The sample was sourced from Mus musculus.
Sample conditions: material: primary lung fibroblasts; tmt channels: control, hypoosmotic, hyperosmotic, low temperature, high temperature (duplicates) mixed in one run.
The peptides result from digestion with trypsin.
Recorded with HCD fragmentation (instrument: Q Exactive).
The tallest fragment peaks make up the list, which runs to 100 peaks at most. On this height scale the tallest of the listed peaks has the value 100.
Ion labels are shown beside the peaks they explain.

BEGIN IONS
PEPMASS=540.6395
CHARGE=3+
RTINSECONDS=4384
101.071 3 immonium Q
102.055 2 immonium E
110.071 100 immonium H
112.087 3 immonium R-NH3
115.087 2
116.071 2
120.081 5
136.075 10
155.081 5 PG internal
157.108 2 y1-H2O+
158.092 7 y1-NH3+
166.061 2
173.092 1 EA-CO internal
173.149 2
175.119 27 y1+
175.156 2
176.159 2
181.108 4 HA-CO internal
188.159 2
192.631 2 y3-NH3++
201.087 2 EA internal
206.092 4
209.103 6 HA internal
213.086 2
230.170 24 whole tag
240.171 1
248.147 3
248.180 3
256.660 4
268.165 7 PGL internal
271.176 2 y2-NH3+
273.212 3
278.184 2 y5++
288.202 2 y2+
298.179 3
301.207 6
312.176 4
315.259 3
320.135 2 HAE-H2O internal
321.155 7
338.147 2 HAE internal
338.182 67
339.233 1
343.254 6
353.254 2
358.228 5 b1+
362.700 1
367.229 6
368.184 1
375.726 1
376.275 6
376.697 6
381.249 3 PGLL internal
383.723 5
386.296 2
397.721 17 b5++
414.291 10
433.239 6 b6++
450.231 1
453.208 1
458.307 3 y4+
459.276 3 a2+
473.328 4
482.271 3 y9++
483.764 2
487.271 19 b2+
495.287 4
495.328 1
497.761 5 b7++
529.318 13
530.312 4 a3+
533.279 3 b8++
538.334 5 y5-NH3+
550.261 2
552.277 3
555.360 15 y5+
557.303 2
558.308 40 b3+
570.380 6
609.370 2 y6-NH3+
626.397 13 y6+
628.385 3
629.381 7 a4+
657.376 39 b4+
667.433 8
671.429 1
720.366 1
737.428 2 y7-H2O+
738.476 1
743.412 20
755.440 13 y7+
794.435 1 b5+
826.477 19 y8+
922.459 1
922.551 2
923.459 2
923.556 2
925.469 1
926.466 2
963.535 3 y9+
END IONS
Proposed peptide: [TMT6plex]-QEAVHAEAPGLLR (almost certain)
Mods: a TMT 6/10/11-plex tag on the N-terminus; Molecular formula: C68[13C]4H119N20[15N]O21; Calculated mass: 1618.8994 Da; Mass error: -1.7 ppm; Backbone bonds with an ion: 11 of 12; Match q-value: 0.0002; Measured neutral mass: 1618.897 Da
Further peaks fit a co-eluting peptide: [TMT6plex]-ALDVDYR, 2+, precursor 540.80. Ions: 338.182 (y2+) | 414.291 (b2+) | 453.208 (y3+) | 529.318 (b3+) | 552.277 (y4+) | 628.385 (b4+) | 743.412 (b5+)